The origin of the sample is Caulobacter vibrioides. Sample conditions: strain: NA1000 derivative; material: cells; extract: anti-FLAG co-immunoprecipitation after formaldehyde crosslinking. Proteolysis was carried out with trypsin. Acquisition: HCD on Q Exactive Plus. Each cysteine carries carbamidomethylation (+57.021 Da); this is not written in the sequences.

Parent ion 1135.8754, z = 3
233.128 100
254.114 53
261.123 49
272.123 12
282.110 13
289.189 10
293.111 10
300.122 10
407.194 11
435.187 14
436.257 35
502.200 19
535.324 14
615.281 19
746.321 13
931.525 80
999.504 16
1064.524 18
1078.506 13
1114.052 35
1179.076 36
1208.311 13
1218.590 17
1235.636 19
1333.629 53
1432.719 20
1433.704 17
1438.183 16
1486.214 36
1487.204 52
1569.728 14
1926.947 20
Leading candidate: SSPYPSDMALMVEAPIFHVN(+0.98)GDDPEAVVFAAK, 90%
Elemental formula: C153H229N35O49S2 | Calculated mass: 3404.5945 Da | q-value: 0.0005 | Protein: 2-oxoglutarate dehydrogenase E1 component (sucA, A0A0H3C4B5) | Location: 443-474 | Taxon: Caulobacter vibrioides | Order not fixed by the main ion series: S1-P3, P5-A9, M11-E13, P15-F17, G21-D23, P24-V27, A30-K32
Fragment ions:
internal PY-CO	233.128
b3-H2O	254.114
internal PY	261.123
b3	272.123
internal PSD-H2O	282.110
y3	289.189
internal PSD	300.122
a4	407.194
b4	435.187
y4	436.257
internal PSDMA	502.200
y5	535.324
internal PSDMAL	615.281
y9	931.525
y19++	999.504
y22++	1179.076
y12	1218.590
y23++	1235.636
y13	1333.629
y14	1432.719
y28++	1486.214
y15	1569.728
y18	1926.947